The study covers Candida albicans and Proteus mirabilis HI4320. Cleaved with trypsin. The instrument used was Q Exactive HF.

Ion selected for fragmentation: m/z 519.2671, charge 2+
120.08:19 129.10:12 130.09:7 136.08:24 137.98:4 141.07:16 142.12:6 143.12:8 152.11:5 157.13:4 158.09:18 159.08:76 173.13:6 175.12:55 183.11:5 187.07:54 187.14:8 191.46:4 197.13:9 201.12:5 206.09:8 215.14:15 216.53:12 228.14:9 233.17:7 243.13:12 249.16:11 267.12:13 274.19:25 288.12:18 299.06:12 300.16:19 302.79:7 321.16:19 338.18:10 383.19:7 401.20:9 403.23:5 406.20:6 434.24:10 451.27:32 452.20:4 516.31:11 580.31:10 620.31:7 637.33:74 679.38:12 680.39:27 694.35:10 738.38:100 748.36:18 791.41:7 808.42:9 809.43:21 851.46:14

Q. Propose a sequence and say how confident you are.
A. {"DALTGELYR": 0.99}

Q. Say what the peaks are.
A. {"y(1)": 175.12, "y(2)": 338.18, "y(3)": 451.27, "y(4)": 580.31, "y(5)": 637.33, "y(6)": 738.38, "y(7)": 851.46, "b(2)": 187.07, "b(3)": 300.16, "b(4)": 401.20, "y(1)-NH3": 158.09, "y(2)-NH3": 321.16, "y(3)-NH3": 434.24, "y(5)-NH3": 620.31, "b(4)-H2O": 383.19, "a(2)": 159.08, "internal LT-CO": 187.14, "internal LT-H2O": 197.13, "internal LT": 215.14, "internal EL": 243.13, "internal TGE": 288.12, "internal ELY": 406.20, "immonium Y": 136.08}
Likely co-fragmented peptide: GGIEYIEVR (2+, m/z 518.28): b(3) 228.14, y(2) 274.19, y(3) 403.23, y(4) 516.31, y(5) 679.38, y(6) 808.42